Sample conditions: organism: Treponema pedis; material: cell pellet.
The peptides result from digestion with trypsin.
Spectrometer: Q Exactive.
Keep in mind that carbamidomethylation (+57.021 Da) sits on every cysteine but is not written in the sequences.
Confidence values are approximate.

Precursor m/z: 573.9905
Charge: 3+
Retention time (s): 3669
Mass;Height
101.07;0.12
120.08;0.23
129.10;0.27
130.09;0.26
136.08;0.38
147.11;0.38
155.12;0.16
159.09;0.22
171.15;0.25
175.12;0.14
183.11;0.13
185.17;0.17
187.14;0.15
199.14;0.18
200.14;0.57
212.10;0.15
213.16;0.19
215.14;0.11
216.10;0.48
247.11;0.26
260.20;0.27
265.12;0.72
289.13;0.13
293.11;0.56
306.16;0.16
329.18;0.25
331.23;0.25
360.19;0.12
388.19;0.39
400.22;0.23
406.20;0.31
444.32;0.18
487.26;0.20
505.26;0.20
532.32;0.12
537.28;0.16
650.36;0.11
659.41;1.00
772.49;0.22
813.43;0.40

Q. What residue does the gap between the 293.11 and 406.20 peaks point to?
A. Difference 113.09, in line with leucine or isoleucine (L/I) (residue mass 113.08).

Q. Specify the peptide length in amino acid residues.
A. Length: 16 residues.

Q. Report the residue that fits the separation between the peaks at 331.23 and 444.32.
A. The difference is 113.09, which corresponds to leucine or isoleucine (L/I), residue mass 113.08.

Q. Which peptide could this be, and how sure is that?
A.
1) EYIVVAGDTLSQIALK (99%)

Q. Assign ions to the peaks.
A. 147.11 y1+, 260.20 y2+, 331.23 y3+, 444.32 y4+, 659.41 y6+, 772.49 y7+, 293.11 b2+, 406.20 b3+, 505.26 b4+, 129.10 y1-H2O+, 130.09 y1-NH3+, 388.19 b3-H2O+, 487.26 b4-H2O+, 265.12 a2+, 171.15 internal VV-CO, 185.17 internal IV-CO, 187.14 internal TL-CO, 199.14 internal VV, 213.16 internal IV, 215.14 internal TL, 216.10 internal SQ, 329.18 internal LSQ, 400.22 internal SQIA, 101.07 imm Q, 136.08 imm Y

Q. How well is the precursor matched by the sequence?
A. Expected m/z 573.9891; deviation +2.5 ppm.